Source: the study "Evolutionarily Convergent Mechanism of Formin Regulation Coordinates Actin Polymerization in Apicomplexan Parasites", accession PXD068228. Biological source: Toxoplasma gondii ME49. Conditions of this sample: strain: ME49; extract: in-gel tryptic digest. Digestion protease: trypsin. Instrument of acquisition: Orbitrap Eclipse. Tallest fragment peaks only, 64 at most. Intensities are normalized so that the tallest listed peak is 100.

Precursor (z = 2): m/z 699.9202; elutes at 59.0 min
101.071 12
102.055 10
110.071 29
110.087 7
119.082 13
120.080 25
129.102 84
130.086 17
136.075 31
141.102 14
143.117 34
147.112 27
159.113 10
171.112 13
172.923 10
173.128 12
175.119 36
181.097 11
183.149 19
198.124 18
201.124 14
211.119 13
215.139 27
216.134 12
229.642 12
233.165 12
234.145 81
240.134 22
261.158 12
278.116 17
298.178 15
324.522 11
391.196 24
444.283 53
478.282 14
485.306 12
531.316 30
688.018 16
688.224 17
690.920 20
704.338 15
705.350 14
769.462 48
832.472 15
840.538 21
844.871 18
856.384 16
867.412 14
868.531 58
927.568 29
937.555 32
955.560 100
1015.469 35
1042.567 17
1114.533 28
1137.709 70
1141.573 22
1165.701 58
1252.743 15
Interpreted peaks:
- y1, 147.112
- y2, 234.145
- y4, 444.283
- y5, 531.316
- b7, 769.462
- b8, 868.531
- b9, 955.560
- b9++, 478.282
- b11, 1165.701
- b12, 1252.743
- y1-H2O, 129.102
- y1-NH3, 130.086
- y2-H2O, 216.134
- b2-NH3, 211.119
- b9-H2O, 937.555
- a8, 840.538
- a9, 927.568
- a11, 1137.709
- parent-H2O++, 690.920
- int SPI, 298.178
- imm E, 102.055
Peptide call: ARVESLLVSPISK (0.90)
Precursor error: +1.2 ppm | Intensity explained: 54% | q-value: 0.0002 | Protein: RNA helicase (TGME49_233520, A0A125YS58) | Protein positions: 434-446 | Species: Toxoplasma gondii | Observed mass: 1397.826 Da